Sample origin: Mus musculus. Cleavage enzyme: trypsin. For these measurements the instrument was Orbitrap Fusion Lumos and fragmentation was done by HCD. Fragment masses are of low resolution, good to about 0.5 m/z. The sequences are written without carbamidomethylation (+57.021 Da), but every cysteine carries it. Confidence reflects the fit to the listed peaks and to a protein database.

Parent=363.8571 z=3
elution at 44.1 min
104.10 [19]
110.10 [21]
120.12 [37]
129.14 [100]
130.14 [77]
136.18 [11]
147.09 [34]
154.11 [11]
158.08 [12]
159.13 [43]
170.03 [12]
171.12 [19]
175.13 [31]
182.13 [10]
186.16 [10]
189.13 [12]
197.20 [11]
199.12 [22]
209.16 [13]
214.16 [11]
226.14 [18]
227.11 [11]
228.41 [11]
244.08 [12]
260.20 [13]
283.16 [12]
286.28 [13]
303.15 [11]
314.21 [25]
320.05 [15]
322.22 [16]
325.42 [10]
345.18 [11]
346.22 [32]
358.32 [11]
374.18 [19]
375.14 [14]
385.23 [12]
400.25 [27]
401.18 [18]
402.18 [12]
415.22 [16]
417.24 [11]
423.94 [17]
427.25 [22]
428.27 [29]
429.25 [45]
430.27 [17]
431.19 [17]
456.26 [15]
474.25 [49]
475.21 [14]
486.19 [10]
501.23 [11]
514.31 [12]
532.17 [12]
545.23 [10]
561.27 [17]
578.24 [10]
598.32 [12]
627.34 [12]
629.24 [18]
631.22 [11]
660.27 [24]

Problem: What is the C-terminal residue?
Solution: K = lysine.

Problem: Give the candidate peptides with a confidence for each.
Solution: {"VWDVESGGLK": "98%"}

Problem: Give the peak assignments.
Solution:
- 129.14: y1-H2O
- 147.09: y1
- 159.13: imm W
- 260.20: y2
- 345.18: y7^2+
- 374.18: y4
- 629.24: b5